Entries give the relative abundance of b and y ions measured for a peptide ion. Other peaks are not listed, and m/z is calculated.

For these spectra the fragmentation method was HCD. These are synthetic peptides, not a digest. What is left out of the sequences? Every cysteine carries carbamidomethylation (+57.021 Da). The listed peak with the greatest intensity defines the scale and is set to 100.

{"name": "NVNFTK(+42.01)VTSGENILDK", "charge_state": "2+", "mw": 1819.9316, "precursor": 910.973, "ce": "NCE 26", "peaks": [
  {"x": 147.113, "RelativeIntensity": 7, "ion": "y1+"},
  {"x": 214.119, "RelativeIntensity": 31, "ion": "b2+"},
  {"x": 262.140, "RelativeIntensity": 14, "ion": "y2+"},
  {"x": 328.162, "RelativeIntensity": 25, "ion": "b3+"},
  {"x": 375.224, "RelativeIntensity": 19, "ion": "y3+"},
  {"x": 475.230, "RelativeIntensity": 16, "ion": "b4+"},
  {"x": 488.308, "RelativeIntensity": 3, "ion": "y4+"},
  {"x": 576.278, "RelativeIntensity": 9, "ion": "b5+"},
  {"x": 602.351, "RelativeIntensity": 8, "ion": "y5+"},
  {"x": 673.862, "RelativeIntensity": 3, "ion": "y12++"},
  {"x": 731.393, "RelativeIntensity": 6, "ion": "y6+"},
  {"x": 746.383, "RelativeIntensity": 15, "ion": "b6+"},
  {"x": 747.396, "RelativeIntensity": 4, "ion": "y13++"},
  {"x": 788.415, "RelativeIntensity": 25, "ion": "y7+"},
  {"x": 804.417, "RelativeIntensity": 8, "ion": "y14++"},
  {"x": 845.452, "RelativeIntensity": 14, "ion": "b7+"},
  {"x": 875.447, "RelativeIntensity": 31, "ion": "y8+"},
  {"x": 946.499, "RelativeIntensity": 3, "ion": "b8+"},
  {"x": 976.495, "RelativeIntensity": 100, "ion": "y9+"},
  {"x": 1075.563, "RelativeIntensity": 70, "ion": "y10+"},
  {"x": 1245.668, "RelativeIntensity": 41, "ion": "y11+"},
  {"x": 1346.716, "RelativeIntensity": 50, "ion": "y12+"},
  {"x": 1493.785, "RelativeIntensity": 23, "ion": "y13+"},
  {"x": 1607.828, "RelativeIntensity": 21, "ion": "y14+"}
]}

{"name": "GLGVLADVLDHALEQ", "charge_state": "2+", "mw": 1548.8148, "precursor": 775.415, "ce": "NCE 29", "peaks": [
  {"x": 147.076, "RelativeIntensity": 51, "ion": "y1+"},
  {"x": 171.113, "RelativeIntensity": 29, "ion": "b2+"},
  {"x": 228.134, "RelativeIntensity": 100, "ion": "b3+"},
  {"x": 276.119, "RelativeIntensity": 17, "ion": "y2+"},
  {"x": 327.203, "RelativeIntensity": 57, "ion": "b4+"},
  {"x": 389.203, "RelativeIntensity": 2, "ion": "y3+"},
  {"x": 440.287, "RelativeIntensity": 10, "ion": "b5+"},
  {"x": 460.240, "RelativeIntensity": 1, "ion": "y4+"},
  {"x": 511.324, "RelativeIntensity": 4, "ion": "b6+"},
  {"x": 597.299, "RelativeIntensity": 9, "ion": "y5+"},
  {"x": 626.351, "RelativeIntensity": 2, "ion": "b7+"},
  {"x": 712.326, "RelativeIntensity": 7, "ion": "y6+"},
  {"x": 725.419, "RelativeIntensity": 2, "ion": "b8+"},
  {"x": 825.410, "RelativeIntensity": 9, "ion": "y7+"},
  {"x": 924.479, "RelativeIntensity": 7, "ion": "y8+"},
  {"x": 1039.505, "RelativeIntensity": 4, "ion": "y9+"}
]}

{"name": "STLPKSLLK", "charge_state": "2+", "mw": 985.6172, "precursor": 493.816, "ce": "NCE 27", "peaks": [
  {"x": 147.113, "RelativeIntensity": 16, "ion": "y1+"},
  {"x": 189.087, "RelativeIntensity": 20, "ion": "b2+"},
  {"x": 260.197, "RelativeIntensity": 5, "ion": "y2+"},
  {"x": 302.171, "RelativeIntensity": 2, "ion": "b3+"},
  {"x": 343.234, "RelativeIntensity": 12, "ion": "y6++"},
  {"x": 399.776, "RelativeIntensity": 30, "ion": "y7++"},
  {"x": 450.300, "RelativeIntensity": 6, "ion": "y8++"},
  {"x": 460.313, "RelativeIntensity": 4, "ion": "y4+"},
  {"x": 588.408, "RelativeIntensity": 4, "ion": "y5+"},
  {"x": 685.461, "RelativeIntensity": 100, "ion": "y6+"},
  {"x": 727.435, "RelativeIntensity": 6, "ion": "b7+"},
  {"x": 798.545, "RelativeIntensity": 17, "ion": "y7+"},
  {"x": 840.519, "RelativeIntensity": 8, "ion": "b8+"}
]}

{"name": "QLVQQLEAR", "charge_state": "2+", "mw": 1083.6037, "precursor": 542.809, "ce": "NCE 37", "peaks": [
  {"x": 175.119, "RelativeIntensity": 31, "ion": "y1+"},
  {"x": 242.150, "RelativeIntensity": 27, "ion": "b2+"},
  {"x": 246.156, "RelativeIntensity": 33, "ion": "y2+"},
  {"x": 341.218, "RelativeIntensity": 14, "ion": "b3+"},
  {"x": 375.199, "RelativeIntensity": 24, "ion": "y3+"},
  {"x": 469.277, "RelativeIntensity": 3, "ion": "b4+"},
  {"x": 488.283, "RelativeIntensity": 37, "ion": "y4+"},
  {"x": 616.341, "RelativeIntensity": 49, "ion": "y5+"},
  {"x": 744.400, "RelativeIntensity": 74, "ion": "y6+"},
  {"x": 843.468, "RelativeIntensity": 100, "ion": "y7+"},
  {"x": 956.552, "RelativeIntensity": 11, "ion": "y8+"}
]}

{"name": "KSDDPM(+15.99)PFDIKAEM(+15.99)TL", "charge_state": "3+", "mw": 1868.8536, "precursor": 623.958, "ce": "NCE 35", "peaks": [
  {"x": 132.102, "RelativeIntensity": 24, "ion": "y1+"},
  {"x": 233.150, "RelativeIntensity": 18, "ion": "y2+"},
  {"x": 272.124, "RelativeIntensity": 9, "ion": "b5++"},
  {"x": 331.161, "RelativeIntensity": 10, "ion": "b3+"},
  {"x": 345.642, "RelativeIntensity": 10, "ion": "b6++"},
  {"x": 446.188, "RelativeIntensity": 100, "ion": "b4+"},
  {"x": 543.241, "RelativeIntensity": 37, "ion": "b5+"},
  {"x": 681.324, "RelativeIntensity": 4, "ion": "b12++"},
  {"x": 690.276, "RelativeIntensity": 61, "ion": "b6+"},
  {"x": 708.360, "RelativeIntensity": 9, "ion": "y6+"},
  {"x": 745.845, "RelativeIntensity": 5, "ion": "b13++"},
  {"x": 821.444, "RelativeIntensity": 10, "ion": "y7+"},
  {"x": 936.471, "RelativeIntensity": 12, "ion": "y8+"},
  {"x": 1049.424, "RelativeIntensity": 6, "ion": "b9+"},
  {"x": 1083.539, "RelativeIntensity": 5, "ion": "y9+"},
  {"x": 1180.592, "RelativeIntensity": 7, "ion": "y10+"}
]}

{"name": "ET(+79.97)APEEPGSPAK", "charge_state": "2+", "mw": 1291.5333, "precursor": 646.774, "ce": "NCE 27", "peaks": [
  {"x": 147.113, "RelativeIntensity": 4, "ion": "y1+"},
  {"x": 218.150, "RelativeIntensity": 2, "ion": "y2+"},
  {"x": 311.064, "RelativeIntensity": 4, "ion": "b2+"},
  {"x": 315.203, "RelativeIntensity": 21, "ion": "y3+"},
  {"x": 382.101, "RelativeIntensity": 5, "ion": "b3+"},
  {"x": 402.235, "RelativeIntensity": 3, "ion": "y4+"},
  {"x": 456.227, "RelativeIntensity": 91, "ion": "y9++"},
  {"x": 459.256, "RelativeIntensity": 4, "ion": "y5+"},
  {"x": 491.746, "RelativeIntensity": 6, "ion": "y10++"},
  {"x": 556.309, "RelativeIntensity": 100, "ion": "y6+"},
  {"x": 685.352, "RelativeIntensity": 17, "ion": "y7+"},
  {"x": 814.394, "RelativeIntensity": 11, "ion": "y8+"},
  {"x": 911.447, "RelativeIntensity": 66, "ion": "y9+"},
  {"x": 982.484, "RelativeIntensity": 7, "ion": "y10+"}
]}

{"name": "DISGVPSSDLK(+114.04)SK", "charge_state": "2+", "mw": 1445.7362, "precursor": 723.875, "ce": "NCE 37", "peaks": [
  {"x": 147.113, "RelativeIntensity": 6, "ion": "y1+"},
  {"x": 229.118, "RelativeIntensity": 100, "ion": "b2+"},
  {"x": 234.145, "RelativeIntensity": 7, "ion": "y2+"},
  {"x": 316.150, "RelativeIntensity": 14, "ion": "b3+"},
  {"x": 373.172, "RelativeIntensity": 45, "ion": "b4+"},
  {"x": 472.240, "RelativeIntensity": 47, "ion": "b5+"},
  {"x": 476.283, "RelativeIntensity": 63, "ion": "y3+"},
  {"x": 488.259, "RelativeIntensity": 6, "ion": "y8++"},
  {"x": 589.367, "RelativeIntensity": 29, "ion": "y4+"},
  {"x": 704.394, "RelativeIntensity": 5, "ion": "y5+"},
  {"x": 791.426, "RelativeIntensity": 11, "ion": "y6+"},
  {"x": 878.458, "RelativeIntensity": 12, "ion": "y7+"},
  {"x": 975.511, "RelativeIntensity": 45, "ion": "y8+"}
]}

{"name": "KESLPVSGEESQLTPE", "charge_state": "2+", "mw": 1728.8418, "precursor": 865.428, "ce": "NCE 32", "peaks": [
  {"x": 148.060, "RelativeIntensity": 2, "ion": "y1+"},
  {"x": 245.113, "RelativeIntensity": 100, "ion": "y2+"},
  {"x": 258.145, "RelativeIntensity": 3, "ion": "b2+"},
  {"x": 346.161, "RelativeIntensity": 9, "ion": "y3+"},
  {"x": 458.261, "RelativeIntensity": 8, "ion": "b4+"},
  {"x": 572.280, "RelativeIntensity": 1, "ion": "b11++"},
  {"x": 654.382, "RelativeIntensity": 4, "ion": "b6+"},
  {"x": 741.414, "RelativeIntensity": 2, "ion": "b7+"},
  {"x": 743.375, "RelativeIntensity": 1, "ion": "b14++"},
  {"x": 1056.521, "RelativeIntensity": 2, "ion": "b10+"},
  {"x": 1143.553, "RelativeIntensity": 1, "ion": "b11+"},
  {"x": 1271.611, "RelativeIntensity": 3, "ion": "b12+"},
  {"x": 1384.695, "RelativeIntensity": 1, "ion": "b13+"},
  {"x": 1485.743, "RelativeIntensity": 2, "ion": "b14+"}
]}

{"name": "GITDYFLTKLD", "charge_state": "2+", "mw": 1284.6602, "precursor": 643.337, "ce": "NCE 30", "peaks": [
  {"x": 134.045, "RelativeIntensity": 16, "ion": "y1+"},
  {"x": 171.113, "RelativeIntensity": 100, "ion": "b2+"},
  {"x": 247.129, "RelativeIntensity": 52, "ion": "y2+"},
  {"x": 272.160, "RelativeIntensity": 34, "ion": "b3+"},
  {"x": 368.716, "RelativeIntensity": 1, "ion": "y6++"},
  {"x": 375.224, "RelativeIntensity": 97, "ion": "y3+"},
  {"x": 387.187, "RelativeIntensity": 28, "ion": "b4+"},
  {"x": 450.247, "RelativeIntensity": 5, "ion": "y7++"},
  {"x": 476.271, "RelativeIntensity": 93, "ion": "y4+"},
  {"x": 550.251, "RelativeIntensity": 22, "ion": "b5+"},
  {"x": 558.285, "RelativeIntensity": 2, "ion": "y9++"},
  {"x": 589.356, "RelativeIntensity": 83, "ion": "y5+"},
  {"x": 697.319, "RelativeIntensity": 21, "ion": "b6+"},
  {"x": 736.424, "RelativeIntensity": 94, "ion": "y6+"},
  {"x": 810.403, "RelativeIntensity": 14, "ion": "b7+"},
  {"x": 899.487, "RelativeIntensity": 49, "ion": "y7+"},
  {"x": 911.451, "RelativeIntensity": 14, "ion": "b8+"},
  {"x": 1014.514, "RelativeIntensity": 34, "ion": "y8+"},
  {"x": 1039.546, "RelativeIntensity": 6, "ion": "b9+"},
  {"x": 1115.562, "RelativeIntensity": 57, "ion": "y9+"},
  {"x": 1152.630, "RelativeIntensity": 3, "ion": "b10+"}
]}

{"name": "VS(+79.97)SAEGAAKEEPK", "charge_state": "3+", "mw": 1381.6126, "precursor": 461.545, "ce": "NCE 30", "peaks": [
  {"x": 147.113, "RelativeIntensity": 11, "ion": "y1+"},
  {"x": 244.166, "RelativeIntensity": 100, "ion": "y2+"},
  {"x": 267.074, "RelativeIntensity": 6, "ion": "b2+"},
  {"x": 315.676, "RelativeIntensity": 2, "ion": "y5++"},
  {"x": 351.195, "RelativeIntensity": 3, "ion": "y6++"},
  {"x": 373.208, "RelativeIntensity": 5, "ion": "y3+"},
  {"x": 386.714, "RelativeIntensity": 3, "ion": "y7++"},
  {"x": 415.224, "RelativeIntensity": 28, "ion": "y8++"},
  {"x": 425.143, "RelativeIntensity": 1, "ion": "b4+"},
  {"x": 479.746, "RelativeIntensity": 32, "ion": "y9++"},
  {"x": 502.251, "RelativeIntensity": 14, "ion": "y4+"},
  {"x": 515.264, "RelativeIntensity": 40, "ion": "y10++"},
  {"x": 558.780, "RelativeIntensity": 26, "ion": "y11++"},
  {"x": 630.346, "RelativeIntensity": 17, "ion": "y5+"},
  {"x": 642.279, "RelativeIntensity": 11, "ion": "y12++"},
  {"x": 701.383, "RelativeIntensity": 25, "ion": "y6+"},
  {"x": 772.420, "RelativeIntensity": 12, "ion": "y7+"},
  {"x": 829.441, "RelativeIntensity": 50, "ion": "y8+"},
  {"x": 958.484, "RelativeIntensity": 21, "ion": "y9+"},
  {"x": 1029.521, "RelativeIntensity": 2, "ion": "y10+"}
]}

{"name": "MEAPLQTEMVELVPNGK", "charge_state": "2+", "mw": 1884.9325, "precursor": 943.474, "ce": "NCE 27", "peaks": [
  {"x": 147.113, "RelativeIntensity": 2, "ion": "y1+"},
  {"x": 204.134, "RelativeIntensity": 5, "ion": "y2+"},
  {"x": 261.090, "RelativeIntensity": 12, "ion": "b2+"},
  {"x": 332.127, "RelativeIntensity": 9, "ion": "b3+"},
  {"x": 415.230, "RelativeIntensity": 100, "ion": "y4+"},
  {"x": 514.298, "RelativeIntensity": 10, "ion": "y5+"},
  {"x": 542.264, "RelativeIntensity": 3, "ion": "b5+"},
  {"x": 627.382, "RelativeIntensity": 4, "ion": "y6+"},
  {"x": 670.323, "RelativeIntensity": 5, "ion": "b6+"},
  {"x": 756.425, "RelativeIntensity": 10, "ion": "y7+"},
  {"x": 771.371, "RelativeIntensity": 2, "ion": "b7+"},
  {"x": 777.913, "RelativeIntensity": 39, "ion": "y14++"},
  {"x": 813.432, "RelativeIntensity": 25, "ion": "y15++"},
  {"x": 855.493, "RelativeIntensity": 4, "ion": "y8+"},
  {"x": 900.413, "RelativeIntensity": 3, "ion": "b8+"},
  {"x": 986.534, "RelativeIntensity": 9, "ion": "y9+"},
  {"x": 1031.454, "RelativeIntensity": 3, "ion": "b9+"},
  {"x": 1115.577, "RelativeIntensity": 9, "ion": "y10+"},
  {"x": 1130.522, "RelativeIntensity": 4, "ion": "b10+"},
  {"x": 1216.624, "RelativeIntensity": 19, "ion": "y11+"},
  {"x": 1259.565, "RelativeIntensity": 4, "ion": "b11+"},
  {"x": 1344.683, "RelativeIntensity": 8, "ion": "y12+"},
  {"x": 1372.649, "RelativeIntensity": 7, "ion": "b12+"},
  {"x": 1457.767, "RelativeIntensity": 3, "ion": "y13+"},
  {"x": 1471.717, "RelativeIntensity": 10, "ion": "b13+"},
  {"x": 1554.820, "RelativeIntensity": 10, "ion": "y14+"}
]}